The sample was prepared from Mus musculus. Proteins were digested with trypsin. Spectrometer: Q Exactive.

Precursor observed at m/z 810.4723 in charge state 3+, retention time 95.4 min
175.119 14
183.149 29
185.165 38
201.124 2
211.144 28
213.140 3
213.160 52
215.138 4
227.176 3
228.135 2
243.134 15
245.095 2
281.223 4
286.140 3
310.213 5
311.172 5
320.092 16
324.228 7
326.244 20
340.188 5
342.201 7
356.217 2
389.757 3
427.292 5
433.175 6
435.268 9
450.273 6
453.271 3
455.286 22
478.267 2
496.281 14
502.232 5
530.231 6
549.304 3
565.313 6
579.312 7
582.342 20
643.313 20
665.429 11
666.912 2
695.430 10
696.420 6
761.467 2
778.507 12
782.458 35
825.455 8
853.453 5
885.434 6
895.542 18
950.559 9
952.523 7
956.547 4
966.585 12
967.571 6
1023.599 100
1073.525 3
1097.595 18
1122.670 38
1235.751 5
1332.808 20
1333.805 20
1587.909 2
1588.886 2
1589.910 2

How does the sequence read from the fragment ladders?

The 3+ precursor ion, m/z 810.4723, has neutral mass 2428.395 Da.

Reading from the C-terminal end, the y series starts at water plus a proton (19.018):
y1 175.119: +156.101 = R
y3 435.268: +260.149 = tentatively F + L/I, order unknown
y4 582.342: +147.074 = F
y5 695.430: +113.088 = L/I
y6 782.458: +87.028 = S
y7 895.542: +113.084 = L/I
y8 966.585: +71.043 = A
y9 1023.599: +57.014 = G
y10 1122.670: +99.071 = V
y11 1235.751: +113.081 = L/I
y12 1332.808: +97.057 = P
What is left from the last y ion to MH+: 1096.59 = an unresolved gap

b series read N-terminus first; origin at a proton (1.007):
b2 213.160: +212.153 = tentatively L/I + V, order unknown
b3 326.244: +113.084 = L/I
b4 455.286: +129.042 = E
b6 665.429: +210.143 = tentatively L/I + P, order unknown
b7 778.507: +113.078 = L/I
b9 950.559: +172.052 = tentatively D + G, order unknown
b10 1097.595: +147.036 = M(+15.99)

That gives (212.153 Da)LE(210.143 Da)L(172.052 Da)M(ox)PLVGALSLF(260.149 Da)R; these steps do not settle the rest. Read L as L or I.

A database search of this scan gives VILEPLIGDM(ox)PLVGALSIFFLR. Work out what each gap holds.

VI weighs 212.152, for the gap of 212.153.
PL weighs 210.137, for the gap of 210.143.
GD weighs 172.048, for the gap of 172.052.
FL weighs 260.152, for the gap of 260.149.
The whole peptide comes to 2428.380 Da, against 2428.395 measured.

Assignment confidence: 0.99
Fragment assignments:
1023.60 → y9
213.16 → b2
185.17 → a2
1122.67 → y10
782.46 → y6
183.15 → int(PL-28)
211.14 → int(PL)
455.29 → b4
1333.81 → y12 isotope
1332.81 → y12
582.34 → y4
326.24 → b3
643.31 → int(PLIGDM(ox))
895.54 → y7
1097.60 → b10
320.09 → int(GDM(ox))
243.13 → int(LE)
175.12 → y1
496.28 → int(PLIGD)
778.51 → b7
966.59 → y8
665.43 → b6
695.43 → y5
435.27 → y3
950.56 → b9
324.23 → int(PLI)
433.18 → int(IGDM(ox))
565.31 → y4-17
1235.75 → y11
427.29 → a4
310.21 → int(PLV)
340.19 → int(LEP)
215.14 → int(LE-28)
227.18 → int(IL)
453.27 → int(ILEP)
286.14 → int(IGD)
356.22 → int(ILE)
245.10 → int(M(ox)P)
228.14 → int(VGA)
666.91 → y12^2
201.12 → int(LS)